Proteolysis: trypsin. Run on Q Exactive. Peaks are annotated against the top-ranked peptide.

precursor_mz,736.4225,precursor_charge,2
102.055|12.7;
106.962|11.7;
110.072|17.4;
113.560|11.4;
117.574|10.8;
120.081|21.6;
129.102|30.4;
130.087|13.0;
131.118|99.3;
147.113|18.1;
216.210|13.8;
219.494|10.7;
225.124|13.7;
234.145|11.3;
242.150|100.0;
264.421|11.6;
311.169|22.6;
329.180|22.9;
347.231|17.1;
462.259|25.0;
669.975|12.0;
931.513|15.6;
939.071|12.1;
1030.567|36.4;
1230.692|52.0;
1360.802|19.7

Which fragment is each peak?
y1 +K: 147.113
y2 +S: 234.145
y3 +L: 347.231
y4 +D: 462.259
y8: 931.513
y9 +V: 1030.567
y11 +SL: 1230.692
b2 +LQ: 242.150
b3 +S: 329.180
y1-H2O: 129.102
y1-NH3: 130.087
b2-NH3: 225.124
b3-H2O: 311.169

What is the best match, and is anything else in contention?
1) LQSLVQDLLDLSK (confidence 99%)

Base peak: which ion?
Peak at m/z 242.150, assigned b2: the first 2 residues (LQ), charge 1+.